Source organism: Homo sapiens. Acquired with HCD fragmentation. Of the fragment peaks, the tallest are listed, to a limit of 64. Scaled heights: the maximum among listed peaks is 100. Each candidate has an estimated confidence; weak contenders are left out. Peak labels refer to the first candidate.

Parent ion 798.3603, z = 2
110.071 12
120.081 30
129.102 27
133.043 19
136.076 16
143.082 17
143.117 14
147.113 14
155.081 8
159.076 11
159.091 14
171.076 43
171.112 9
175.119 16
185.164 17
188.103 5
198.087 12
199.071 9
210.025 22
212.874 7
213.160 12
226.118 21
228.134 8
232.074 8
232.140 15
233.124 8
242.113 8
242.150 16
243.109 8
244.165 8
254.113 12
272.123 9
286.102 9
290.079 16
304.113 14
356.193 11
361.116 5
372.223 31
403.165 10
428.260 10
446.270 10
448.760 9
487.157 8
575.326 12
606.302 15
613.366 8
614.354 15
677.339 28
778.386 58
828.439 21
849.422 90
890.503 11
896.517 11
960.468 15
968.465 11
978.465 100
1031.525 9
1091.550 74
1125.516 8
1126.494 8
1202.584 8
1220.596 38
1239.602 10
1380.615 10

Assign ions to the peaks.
{"175.119": "y1", "232.140": "y2", "446.270": "y4", "606.302": "y5", "677.339": "y6", "778.386": "y7", "849.422": "y8", "978.465": "y9", "1091.550": "y10", "1220.596": "y11", "1380.615": "y12", "428.260": "y4-H2O", "1202.584": "y11-H2O", "198.087": "b3-H2O", "487.157": "b5-H2O", "188.103": "a3", "143.117": "internal LG-CO", "159.076": "internal SA", "171.112": "internal LG", "232.074": "internal AC[Carbamidomethyl]", "290.079": "internal C[Carbamidomethyl]E", "361.116": "internal AC[Carbamidomethyl]E", "403.165": "internal C[Carbamidomethyl]EL", "133.043": "immonium C(cam)"}

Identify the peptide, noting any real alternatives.
GSAC[Carbamidomethyl]ELEATAC[Carbamidomethyl]TLGR, 99%

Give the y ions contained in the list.
y1, y2, y4, y5, y6, y7, y8, y9, y10, y11 and y12.

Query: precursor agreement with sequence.
With a calculated m/z of 798.3612, the error comes to -1.2 ppm.

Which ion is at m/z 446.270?
m/z 446.270: y4, the last 4 residues (TLGR), charge 1+.

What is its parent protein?
Agrin (AGRN, O00468), residues 510 to 524.